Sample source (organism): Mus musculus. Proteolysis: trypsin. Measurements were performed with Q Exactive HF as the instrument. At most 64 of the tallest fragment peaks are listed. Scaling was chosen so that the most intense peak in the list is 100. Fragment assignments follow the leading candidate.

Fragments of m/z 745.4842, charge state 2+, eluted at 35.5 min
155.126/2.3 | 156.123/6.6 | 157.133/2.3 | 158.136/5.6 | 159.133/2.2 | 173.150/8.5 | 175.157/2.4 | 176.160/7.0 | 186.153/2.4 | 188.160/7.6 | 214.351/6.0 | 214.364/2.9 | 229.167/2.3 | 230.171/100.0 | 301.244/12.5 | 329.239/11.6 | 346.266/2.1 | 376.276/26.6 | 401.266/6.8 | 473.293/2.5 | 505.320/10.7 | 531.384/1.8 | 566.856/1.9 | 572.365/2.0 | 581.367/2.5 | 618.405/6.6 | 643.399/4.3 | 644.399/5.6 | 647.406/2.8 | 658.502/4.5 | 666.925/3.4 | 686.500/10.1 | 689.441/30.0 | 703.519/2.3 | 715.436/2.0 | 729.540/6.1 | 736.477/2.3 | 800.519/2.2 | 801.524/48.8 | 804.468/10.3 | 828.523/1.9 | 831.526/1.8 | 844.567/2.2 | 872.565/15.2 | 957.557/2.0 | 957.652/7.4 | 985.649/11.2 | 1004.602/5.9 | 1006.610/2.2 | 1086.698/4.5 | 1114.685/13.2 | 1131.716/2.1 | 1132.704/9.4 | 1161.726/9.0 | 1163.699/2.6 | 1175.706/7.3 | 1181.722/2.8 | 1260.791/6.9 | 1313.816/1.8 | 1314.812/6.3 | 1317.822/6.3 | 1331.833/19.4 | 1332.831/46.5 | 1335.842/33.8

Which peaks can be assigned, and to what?
  376.276 y(1)
  505.320 y(2)
  618.405 y(3)
  689.441 y(4)
  804.468 y(5)
  1161.726 y(6)
  581.367 y(6) 2+
  329.239 b(1)
  686.500 b(2)
  801.524 b(3)
  872.565 b(4)
  985.649 b(5)
  1114.685 b(6)
  572.365 y(6)-H2O 2+
  301.244 a(1)
  658.502 a(2)
  844.567 a(4)
  957.652 a(5)
  1086.698 a(6)
  736.477 p-H2O 2+
  230.171 whole tag

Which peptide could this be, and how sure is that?
[+229.1629]-VK[+229.1629]DALEK[+229.1629], very strong

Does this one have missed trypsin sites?
The peptide has 1, after K2.

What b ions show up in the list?
b1, b2, b3, b4, b5 and b6.